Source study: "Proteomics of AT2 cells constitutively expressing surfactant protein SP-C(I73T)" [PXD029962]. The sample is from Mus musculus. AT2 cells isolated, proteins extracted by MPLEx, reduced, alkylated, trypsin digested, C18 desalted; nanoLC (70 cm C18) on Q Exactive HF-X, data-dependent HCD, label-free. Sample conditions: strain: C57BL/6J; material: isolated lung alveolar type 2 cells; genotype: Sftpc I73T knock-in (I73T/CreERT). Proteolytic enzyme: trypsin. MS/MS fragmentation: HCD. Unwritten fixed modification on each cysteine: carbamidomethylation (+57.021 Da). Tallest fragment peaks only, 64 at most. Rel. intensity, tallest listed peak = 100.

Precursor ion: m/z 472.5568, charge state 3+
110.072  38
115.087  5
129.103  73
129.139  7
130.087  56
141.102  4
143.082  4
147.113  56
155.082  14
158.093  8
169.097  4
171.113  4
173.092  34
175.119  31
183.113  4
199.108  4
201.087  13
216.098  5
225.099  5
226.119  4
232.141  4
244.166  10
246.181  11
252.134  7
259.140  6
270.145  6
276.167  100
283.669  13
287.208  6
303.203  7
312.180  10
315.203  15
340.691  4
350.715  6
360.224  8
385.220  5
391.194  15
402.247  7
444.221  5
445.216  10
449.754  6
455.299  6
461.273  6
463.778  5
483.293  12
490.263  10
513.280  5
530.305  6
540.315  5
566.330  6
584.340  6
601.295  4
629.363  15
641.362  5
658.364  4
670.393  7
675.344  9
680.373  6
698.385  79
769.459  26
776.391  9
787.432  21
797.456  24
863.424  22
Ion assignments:
* 175.12 = y(1)
* 276.17 = y(2)
* 391.19 = y(3)
* 490.26 = y(4)
* 675.34 = y(6)
* 776.39 = y(7)
* 863.42 = y(8)
* 201.09 = b(2)
* 158.09 = y(1)-NH3
* 259.14 = y(2)-NH3
* 601.30 = y(5)-NH3
* 173.09 = a(2)
* 110.07 = imm(H)
ID: AENTHSTGQVDTR
Estimated confidence: 99%
Modifications: none
Molecular formula: C55H90N20O24
Calculated mass: 1414.6437 Da
Matched intensity: 32%
Residues whose order the peaks leave open: A1-E2, N3-H5, G8-Q9